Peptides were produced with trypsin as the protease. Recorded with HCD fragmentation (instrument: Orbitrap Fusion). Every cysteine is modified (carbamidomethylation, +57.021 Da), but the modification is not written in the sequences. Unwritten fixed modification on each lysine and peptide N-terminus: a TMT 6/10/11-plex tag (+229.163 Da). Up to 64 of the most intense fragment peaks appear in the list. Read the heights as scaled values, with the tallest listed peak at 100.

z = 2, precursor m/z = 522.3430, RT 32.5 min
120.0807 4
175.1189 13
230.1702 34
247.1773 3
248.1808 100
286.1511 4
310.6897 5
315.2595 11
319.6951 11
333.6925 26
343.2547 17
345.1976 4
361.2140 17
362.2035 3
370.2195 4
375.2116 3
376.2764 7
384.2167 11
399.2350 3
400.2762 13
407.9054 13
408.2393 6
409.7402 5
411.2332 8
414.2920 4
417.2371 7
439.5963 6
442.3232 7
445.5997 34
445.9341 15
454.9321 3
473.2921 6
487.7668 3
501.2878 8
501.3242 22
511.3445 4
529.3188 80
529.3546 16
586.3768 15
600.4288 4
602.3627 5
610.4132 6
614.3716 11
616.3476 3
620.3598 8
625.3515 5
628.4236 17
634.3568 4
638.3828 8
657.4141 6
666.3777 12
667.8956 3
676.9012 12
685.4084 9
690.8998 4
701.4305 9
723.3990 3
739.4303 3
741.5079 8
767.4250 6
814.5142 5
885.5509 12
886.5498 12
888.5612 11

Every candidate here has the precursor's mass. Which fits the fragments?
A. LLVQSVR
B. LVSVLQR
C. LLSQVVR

The answer is B.

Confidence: secure, 98%
Explained peaks: 175.1189 (y1), 230.1702 (cleaved tag), 286.1511 (y2-NH3), 315.2595 (a1), 343.2547 (b1), 399.2350 (y3-NH3), 442.3232 (b2), 511.3445 (b3-H2O), 529.3546 (b3), 600.4288 (a4), 602.3627 (y5), 610.4132 (b4-H2O), 628.4236 (b4), 701.4305 (y6), 741.5079 (b5)